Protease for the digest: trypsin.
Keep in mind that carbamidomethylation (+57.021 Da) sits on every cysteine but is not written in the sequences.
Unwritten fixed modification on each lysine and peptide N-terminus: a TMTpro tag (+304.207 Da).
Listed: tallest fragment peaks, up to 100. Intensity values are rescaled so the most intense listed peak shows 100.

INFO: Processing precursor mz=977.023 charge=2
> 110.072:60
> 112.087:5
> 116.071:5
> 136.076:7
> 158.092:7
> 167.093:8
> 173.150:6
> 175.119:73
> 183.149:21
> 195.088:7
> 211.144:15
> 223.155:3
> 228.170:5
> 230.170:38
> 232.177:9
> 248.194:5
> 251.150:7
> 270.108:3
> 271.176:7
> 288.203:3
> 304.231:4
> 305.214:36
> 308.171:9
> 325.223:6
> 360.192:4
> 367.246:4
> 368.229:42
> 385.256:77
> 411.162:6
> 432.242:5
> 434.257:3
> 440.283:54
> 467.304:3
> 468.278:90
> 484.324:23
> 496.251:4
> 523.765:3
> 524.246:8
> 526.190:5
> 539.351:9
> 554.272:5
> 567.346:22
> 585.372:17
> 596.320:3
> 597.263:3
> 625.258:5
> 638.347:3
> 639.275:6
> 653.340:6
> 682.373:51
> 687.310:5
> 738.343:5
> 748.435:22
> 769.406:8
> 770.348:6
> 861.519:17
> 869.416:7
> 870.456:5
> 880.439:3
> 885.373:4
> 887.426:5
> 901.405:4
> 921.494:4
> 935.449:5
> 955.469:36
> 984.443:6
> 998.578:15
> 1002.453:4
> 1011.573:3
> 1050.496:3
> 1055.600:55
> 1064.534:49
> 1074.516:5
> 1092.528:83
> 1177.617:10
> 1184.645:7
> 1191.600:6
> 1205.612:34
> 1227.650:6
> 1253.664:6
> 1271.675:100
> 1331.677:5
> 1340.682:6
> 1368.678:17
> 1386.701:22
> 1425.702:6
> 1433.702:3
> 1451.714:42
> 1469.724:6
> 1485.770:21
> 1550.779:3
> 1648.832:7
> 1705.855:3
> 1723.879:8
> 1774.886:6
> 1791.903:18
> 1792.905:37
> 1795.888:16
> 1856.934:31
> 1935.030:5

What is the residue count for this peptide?
A total of 14 residues.

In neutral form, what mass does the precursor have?
A neutral mass of 1952.031 Da follows from (m/z − 1.00728) × 2.

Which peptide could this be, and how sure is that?
YVDSEGHLYTVPIR
ID confidence: 99%

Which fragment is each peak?
110.072: imm H, 112.087: imm R-NH3, 136.076: imm Y, 158.092: y1-NH3, 167.093: internal GH-CO, 175.119: y1, 183.149: internal PI-CO, 195.088: internal GH, 211.144: internal PI, 223.155: internal HL-CO, 251.150: internal HL, 271.176: y2-NH3, 288.203: y2, 305.214: cleaved tag, 308.171: internal GHL, 367.246: y3-H2O, 368.229: y3-NH3, 385.256: y3, 411.162: internal SEGH, 440.283: a1, 468.278: b1, 484.324: y4, 539.351: a2, 567.346: b2, 585.372: y5, 682.373: b3, 748.435: y6, 769.406: b4, 861.519: y7, 880.439: b5-H2O, 955.469: b6, 998.578: y8, 1055.600: y9, 1064.534: a7, 1074.516: b7-H2O, 1092.528: b7, 1177.617: a8, 1184.645: y10, 1205.612: b8, 1253.664: y11-H2O, 1271.675: y11, 1340.682: a9, 1368.678: b9, 1386.701: y12, 1451.714: b10-H2O, 1469.724: b10, 1485.770: y13, 1550.779: b11-H2O

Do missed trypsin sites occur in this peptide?
None present.

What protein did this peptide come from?
Caveolin-1 (CAV1, Q03135), residues 6 to 19.